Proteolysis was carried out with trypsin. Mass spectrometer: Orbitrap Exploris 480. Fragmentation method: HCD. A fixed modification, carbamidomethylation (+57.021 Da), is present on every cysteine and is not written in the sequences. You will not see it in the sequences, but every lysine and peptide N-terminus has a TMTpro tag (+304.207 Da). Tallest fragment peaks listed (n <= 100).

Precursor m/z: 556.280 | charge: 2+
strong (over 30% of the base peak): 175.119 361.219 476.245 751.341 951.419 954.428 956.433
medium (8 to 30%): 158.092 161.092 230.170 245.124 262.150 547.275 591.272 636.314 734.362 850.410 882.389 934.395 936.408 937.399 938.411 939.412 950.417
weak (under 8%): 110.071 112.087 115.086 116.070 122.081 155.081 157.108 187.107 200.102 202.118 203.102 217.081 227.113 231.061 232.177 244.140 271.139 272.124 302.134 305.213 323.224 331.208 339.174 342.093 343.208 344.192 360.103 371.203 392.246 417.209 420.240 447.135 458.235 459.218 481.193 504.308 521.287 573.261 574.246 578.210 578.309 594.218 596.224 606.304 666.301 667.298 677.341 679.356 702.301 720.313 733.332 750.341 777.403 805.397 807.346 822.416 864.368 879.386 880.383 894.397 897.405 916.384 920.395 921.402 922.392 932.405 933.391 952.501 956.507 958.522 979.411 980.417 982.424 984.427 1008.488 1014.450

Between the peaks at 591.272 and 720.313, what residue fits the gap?
Gap 129.041: glutamine (Q) with deamidation, residue mass 129.043.

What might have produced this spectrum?
#1 SQ[Deamidated]DDVSR	99%

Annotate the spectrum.
R-NH3 immonium at 112.087, y(1)-H2O at 157.108, y(1)-NH3 at 158.092, y(1) at 175.119, VS internal at 187.107, DD internal at 231.061, y(2)-H2O at 244.140, y(2)-NH3 at 245.124, y(2) at 262.150, DVS internal at 302.134, whole tag at 305.213, y(3)-H2O at 343.208, y(3)-NH3 at 344.192, Q[Deamidated]DD internal at 360.103, y(3) at 361.219, b(1) at 392.246, y(4)-H2O at 458.235, y(4)-NH3 at 459.218, y(4) at 476.245, b(2) at 521.287, prec-H2O^2 at 547.275, y(5)-H2O at 573.261, y(5)-NH3 at 574.246, y(5) at 591.272, b(3) at 636.314, y(6)-H2O at 702.301, y(6) at 720.313, b(4)-H2O at 733.332, b(4) at 751.341, a(5) at 822.416, b(5) at 850.410

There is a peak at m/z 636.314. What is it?
m/z 636.314: b(3), the first 3 residues (SQD), charge 1+.

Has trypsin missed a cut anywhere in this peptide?
Zero missed sites.

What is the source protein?
Collagen alpha-3(VI) chain (COL6A3, P12111), residues 1552 to 1558.